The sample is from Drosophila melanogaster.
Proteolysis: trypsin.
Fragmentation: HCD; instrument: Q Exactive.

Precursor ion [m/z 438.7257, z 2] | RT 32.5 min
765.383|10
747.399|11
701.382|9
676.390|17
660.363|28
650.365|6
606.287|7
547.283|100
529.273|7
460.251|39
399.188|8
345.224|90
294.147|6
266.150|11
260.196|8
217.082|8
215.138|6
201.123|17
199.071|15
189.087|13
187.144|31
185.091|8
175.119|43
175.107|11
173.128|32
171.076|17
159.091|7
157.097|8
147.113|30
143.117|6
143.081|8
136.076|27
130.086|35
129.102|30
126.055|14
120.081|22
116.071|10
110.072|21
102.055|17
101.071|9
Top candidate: ESLSDGIR
Est. probability: 0.99
Alternative assignments: none found
Modified residues: none
Formula: C35H61N11O15
Calculated monoisotopic mass: 875.4349 Da
Precursor error: +2.3 ppm
Backbone bonds with an ion: 6 of 7
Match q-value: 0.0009
Neutral mass: 875.437 Da
Residues the ladder does not order: G6-I7
Ions assigned: 102.055 a1+; 173.128 internal SL-CO; 175.119 y1+; 189.087 a2+; 199.071 b2-H2O+; 201.123 internal SL; 217.082 b2+; 345.224 y3+; 399.188 b4-H2O+; 460.251 y4+; 529.273 y5-H2O+; 547.283 y5+; 660.363 y6+; 747.399 y7+